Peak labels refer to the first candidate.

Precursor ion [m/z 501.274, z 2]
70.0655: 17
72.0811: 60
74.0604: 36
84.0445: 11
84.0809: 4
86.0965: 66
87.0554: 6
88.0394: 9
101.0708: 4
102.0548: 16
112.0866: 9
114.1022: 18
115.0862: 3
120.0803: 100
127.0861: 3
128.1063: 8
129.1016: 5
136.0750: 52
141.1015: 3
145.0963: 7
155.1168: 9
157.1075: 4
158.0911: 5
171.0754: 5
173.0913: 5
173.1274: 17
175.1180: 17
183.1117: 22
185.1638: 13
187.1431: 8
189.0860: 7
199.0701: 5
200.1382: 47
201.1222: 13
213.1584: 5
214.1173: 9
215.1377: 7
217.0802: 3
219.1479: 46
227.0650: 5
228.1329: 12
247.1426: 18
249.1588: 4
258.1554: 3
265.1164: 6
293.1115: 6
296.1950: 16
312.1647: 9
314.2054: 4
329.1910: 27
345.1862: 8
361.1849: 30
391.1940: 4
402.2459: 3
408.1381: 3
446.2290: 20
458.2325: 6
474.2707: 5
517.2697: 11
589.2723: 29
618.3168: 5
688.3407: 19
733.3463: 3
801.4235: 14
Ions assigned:
* 175.1180 = y1
* 329.1910 = y3
* 458.2325 = y4
* 589.2723 = y5
* 688.3407 = y6
* 801.4235 = y7
* 201.1222 = b2
* 314.2054 = b3
* 157.1075 = y1-H2O
* 158.0911 = y1-NH3
* 312.1647 = y3-NH3
* 183.1117 = b2-H2O
* 296.1950 = b3-H2O
* 173.1274 = a2
* 70.0655 = imm P
* 72.0811 = imm V
* 74.0604 = imm T
* 84.0445 = imm E-H2O
* 86.0965 = imm L/I
* 102.0548 = imm E
* 112.0866 = imm R-NH3
Best candidate: VTLVMEPGR [0.99]
Theoretical neutral mass: 1000.5376 Da | Bonds covered: 6 of 8 | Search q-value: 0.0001 | Species: Nitrospira moscoviensis | Precursor neutral mass: 1000.533 Da | Order not shown by the fragments: V1-T2, P7-G8

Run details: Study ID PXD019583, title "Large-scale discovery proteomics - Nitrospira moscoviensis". This one is from Nitrospira moscoviensis. Sample conditions: run type: fraction series; strain: M-1; genome: NZ_CP011801.1; material: cells; medium: NOB mineral salts medium with nitrite; setting: membrane bioreactor, steady state; extract: soluble protein fraction, high pH reversed-phase fractionated; fraction: high pH fraction 4. Protein cleavage by trypsin. The data come from Q Exactive.